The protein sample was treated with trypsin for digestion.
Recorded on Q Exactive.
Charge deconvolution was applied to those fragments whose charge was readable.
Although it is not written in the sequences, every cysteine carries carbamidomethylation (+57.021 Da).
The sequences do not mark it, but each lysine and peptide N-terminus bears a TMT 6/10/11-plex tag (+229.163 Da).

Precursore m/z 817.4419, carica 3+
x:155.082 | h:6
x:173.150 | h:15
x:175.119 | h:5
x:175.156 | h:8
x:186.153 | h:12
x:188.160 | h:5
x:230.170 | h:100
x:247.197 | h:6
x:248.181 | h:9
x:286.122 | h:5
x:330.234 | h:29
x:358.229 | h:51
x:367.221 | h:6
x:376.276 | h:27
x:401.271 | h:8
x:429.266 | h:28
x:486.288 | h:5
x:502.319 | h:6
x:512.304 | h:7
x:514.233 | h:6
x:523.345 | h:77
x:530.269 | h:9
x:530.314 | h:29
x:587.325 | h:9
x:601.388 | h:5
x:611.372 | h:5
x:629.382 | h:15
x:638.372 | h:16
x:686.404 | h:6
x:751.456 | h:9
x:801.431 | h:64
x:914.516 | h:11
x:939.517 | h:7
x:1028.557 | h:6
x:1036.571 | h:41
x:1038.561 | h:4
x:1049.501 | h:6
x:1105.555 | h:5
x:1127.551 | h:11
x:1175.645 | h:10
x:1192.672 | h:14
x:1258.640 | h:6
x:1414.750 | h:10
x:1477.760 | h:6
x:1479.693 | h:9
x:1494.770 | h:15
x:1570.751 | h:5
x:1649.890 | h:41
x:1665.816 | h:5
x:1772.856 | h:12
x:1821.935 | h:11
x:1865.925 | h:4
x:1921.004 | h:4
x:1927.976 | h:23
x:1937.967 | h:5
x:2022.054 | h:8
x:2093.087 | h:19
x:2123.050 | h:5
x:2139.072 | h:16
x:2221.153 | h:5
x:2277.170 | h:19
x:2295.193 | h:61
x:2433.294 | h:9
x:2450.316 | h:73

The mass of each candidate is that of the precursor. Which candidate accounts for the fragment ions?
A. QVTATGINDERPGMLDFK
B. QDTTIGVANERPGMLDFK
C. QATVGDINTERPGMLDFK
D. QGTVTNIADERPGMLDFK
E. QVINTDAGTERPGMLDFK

Best fit: C

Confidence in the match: near certain, 99%
Annotated peaks:
intact tag	230.170
y2+	523.345
precursor+	2450.316
b6+	801.431
b1+	358.229
y12+	1649.890
y7+	1036.571
b3+	530.314
a1+	330.234
b2+	429.266
y1+	376.276
b16+	1927.976
y17+	2093.087
y3+	638.372
b12-NH3+	1494.770
b4+	629.382
y8+	1192.672
y14+	1821.935
b7+	914.516
b11+	1414.750
y8-NH3+	1175.645
y4+	751.456
a2+	401.271
y16+	2022.054
b3-H2O+	512.304
y6+	939.517
b8+	1028.557
b5+	686.404
internal PGMLD	514.233
a3+	502.319
internal PG	155.082
b10+	1258.640
internal PGM	286.122
a4+	601.388
b4-H2O+	611.372
y15+	1921.004